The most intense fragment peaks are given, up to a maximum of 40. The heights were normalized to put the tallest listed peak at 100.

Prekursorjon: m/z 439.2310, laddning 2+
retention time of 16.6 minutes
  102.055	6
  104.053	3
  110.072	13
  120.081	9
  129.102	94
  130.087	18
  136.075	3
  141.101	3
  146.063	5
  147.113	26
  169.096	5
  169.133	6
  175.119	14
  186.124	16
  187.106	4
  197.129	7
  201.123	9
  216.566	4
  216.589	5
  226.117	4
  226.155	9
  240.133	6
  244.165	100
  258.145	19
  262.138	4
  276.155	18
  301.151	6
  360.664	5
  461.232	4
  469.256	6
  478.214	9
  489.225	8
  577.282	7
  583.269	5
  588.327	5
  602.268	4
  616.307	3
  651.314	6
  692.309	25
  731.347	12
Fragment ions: 147.113 -> y1; 262.138 -> y2; 469.256 -> b4; 731.347 -> b6; 129.102 -> y1-H2O; 130.087 -> y1-NH3; 120.081 -> imm(F)
Assignment: RPSQFDK
Conf.: highly likely
Chemical formula: C38H60N12O12 | Calculated mass: 876.4454 Da | Precursor error: +2.4 ppm | Intensity explained: 33% | Bond coverage: 3 of 6 | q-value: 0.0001 | Protein match: Protein FAM162B (FAM162B, Q5T6X4) | Protein's organism: Homo sapiens | Measured neutral mass: 876.447 Da | Residues the ladder does not order: R1-Q4

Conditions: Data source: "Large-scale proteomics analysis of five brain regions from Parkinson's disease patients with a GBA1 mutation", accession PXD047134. Material from Homo sapiens was analysed. Sample details: material: brain tissue; clinical group: idiopathic Parkinson's disease. Digestion protease: trypsin. The peptide ions were fragmented by HCD; the mass spectrometer was Q Exactive HF.